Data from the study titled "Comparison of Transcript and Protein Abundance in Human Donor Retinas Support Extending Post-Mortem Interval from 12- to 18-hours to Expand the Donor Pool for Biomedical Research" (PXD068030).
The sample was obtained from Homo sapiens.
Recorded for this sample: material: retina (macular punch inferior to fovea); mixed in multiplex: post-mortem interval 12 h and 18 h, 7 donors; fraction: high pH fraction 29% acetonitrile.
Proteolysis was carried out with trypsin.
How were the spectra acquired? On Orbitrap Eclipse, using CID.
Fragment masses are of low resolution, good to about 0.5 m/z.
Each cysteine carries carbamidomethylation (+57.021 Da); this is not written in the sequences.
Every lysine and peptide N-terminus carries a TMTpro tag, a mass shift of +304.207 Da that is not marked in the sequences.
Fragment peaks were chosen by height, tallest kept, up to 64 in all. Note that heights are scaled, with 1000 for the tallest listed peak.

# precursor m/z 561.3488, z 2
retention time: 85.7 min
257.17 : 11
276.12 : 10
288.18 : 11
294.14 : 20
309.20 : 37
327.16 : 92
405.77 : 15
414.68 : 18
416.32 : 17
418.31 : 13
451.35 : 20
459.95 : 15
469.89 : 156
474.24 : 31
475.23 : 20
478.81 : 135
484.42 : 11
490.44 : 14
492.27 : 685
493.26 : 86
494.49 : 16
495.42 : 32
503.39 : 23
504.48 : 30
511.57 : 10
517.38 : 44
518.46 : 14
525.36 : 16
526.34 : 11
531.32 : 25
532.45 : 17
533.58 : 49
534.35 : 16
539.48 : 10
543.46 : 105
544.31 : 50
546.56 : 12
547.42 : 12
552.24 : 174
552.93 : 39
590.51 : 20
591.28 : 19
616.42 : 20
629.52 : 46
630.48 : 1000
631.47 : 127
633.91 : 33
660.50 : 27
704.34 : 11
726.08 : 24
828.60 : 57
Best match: ILVPTQF (prob. 0.45) / LLVPTQF (prob. 0.45)
The I/L forms fit the peaks equally well.
Fragment matches (best match):
- b3, 630.48
- y4, 492.27
- precursor-H2O²⁺, 552.24
- b3+i, 631.47
- y4+i, 493.26
- b5, 828.60
- y4-H2O, 474.24
- b2, 531.32
- a2, 503.39
- y2, 294.14